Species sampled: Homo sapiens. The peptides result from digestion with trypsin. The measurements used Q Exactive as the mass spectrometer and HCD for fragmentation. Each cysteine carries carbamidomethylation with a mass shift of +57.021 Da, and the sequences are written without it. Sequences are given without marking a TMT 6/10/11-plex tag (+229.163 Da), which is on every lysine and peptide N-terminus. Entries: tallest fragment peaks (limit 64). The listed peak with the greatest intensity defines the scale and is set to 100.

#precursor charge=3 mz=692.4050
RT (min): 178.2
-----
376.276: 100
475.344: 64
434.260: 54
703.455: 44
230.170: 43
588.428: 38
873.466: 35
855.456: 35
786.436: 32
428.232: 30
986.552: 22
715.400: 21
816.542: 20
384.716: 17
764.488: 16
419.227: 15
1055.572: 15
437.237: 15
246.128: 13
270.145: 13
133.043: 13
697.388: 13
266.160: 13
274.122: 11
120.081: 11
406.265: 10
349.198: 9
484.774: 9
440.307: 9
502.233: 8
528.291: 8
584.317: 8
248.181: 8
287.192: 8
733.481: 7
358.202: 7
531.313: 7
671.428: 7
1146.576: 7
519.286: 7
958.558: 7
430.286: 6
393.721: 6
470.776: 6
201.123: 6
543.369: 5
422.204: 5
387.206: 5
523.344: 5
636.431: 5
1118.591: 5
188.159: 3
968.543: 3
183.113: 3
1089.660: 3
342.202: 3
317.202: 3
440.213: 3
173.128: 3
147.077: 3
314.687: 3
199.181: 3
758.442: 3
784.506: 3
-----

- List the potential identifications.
  GFPPSASLCLLDLVK [99%]

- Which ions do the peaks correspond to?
  376.276 [y1], 475.344 [y2], 434.260 [b2], 703.455 [y4], 230.170 [whole tag], 588.428 [y3], 873.466 [b7], 855.456 [b7-H2O], 786.436 [b6], 986.552 [b8], 715.400 [b5], 816.542 [y5], 246.128 [internal-LC-CO], 133.043 [immonium C(cam)], 697.388 [b5-H2O], 274.122 [internal-LC], 120.081 [immonium F], 406.265 [a2], 502.233 [internal-CLLD], 287.192 [b1], 531.313 [b3], 1146.576 [b9], 958.558 [a8], 201.123 [internal-SL], 387.206 [internal-LCL], 1118.591 [a9], 968.543 [b8-H2O], 183.113 [internal-SL-H2O], 1089.660 [y7], 342.202 [internal-LLD], 440.213 [internal-PPSAS], 173.128 [internal-SL-CO], 758.442 [a6]

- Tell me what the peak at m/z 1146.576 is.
  The ion b9 gives the peak at m/z 1146.576; it corresponds to the first 9 residues (GFPPSASLC), charge 1+.

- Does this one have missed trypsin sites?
  Missed sites: 0.